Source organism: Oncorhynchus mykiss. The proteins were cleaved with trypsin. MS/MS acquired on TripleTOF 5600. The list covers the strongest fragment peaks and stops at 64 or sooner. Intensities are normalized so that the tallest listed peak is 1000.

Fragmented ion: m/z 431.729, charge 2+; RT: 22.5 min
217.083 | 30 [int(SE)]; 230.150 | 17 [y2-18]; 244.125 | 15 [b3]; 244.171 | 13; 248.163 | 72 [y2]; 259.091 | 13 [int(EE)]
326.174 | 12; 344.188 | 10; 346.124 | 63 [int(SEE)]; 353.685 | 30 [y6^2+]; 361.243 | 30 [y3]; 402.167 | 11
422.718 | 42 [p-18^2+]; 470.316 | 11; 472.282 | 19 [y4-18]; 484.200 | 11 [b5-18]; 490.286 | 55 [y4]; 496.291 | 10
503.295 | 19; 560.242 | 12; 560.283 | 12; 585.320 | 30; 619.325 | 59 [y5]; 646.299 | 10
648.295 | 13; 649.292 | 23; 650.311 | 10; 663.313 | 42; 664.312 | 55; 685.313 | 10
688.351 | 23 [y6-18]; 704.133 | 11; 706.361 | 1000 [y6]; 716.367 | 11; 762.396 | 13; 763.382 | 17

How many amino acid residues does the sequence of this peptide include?
Peptide length = 8 residues.

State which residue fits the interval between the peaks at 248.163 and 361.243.
A gap of 113.080 fits leucine or isoleucine (L/I), residue mass 113.084.

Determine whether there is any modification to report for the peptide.
No modification to report.

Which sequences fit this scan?
GVSEEITK [0.99]

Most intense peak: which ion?
The peak at m/z 706.361 is y6: the last 6 residues (SEEITK), charge 1+.

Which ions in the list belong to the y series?
y2, y3, y4, y5 and y6.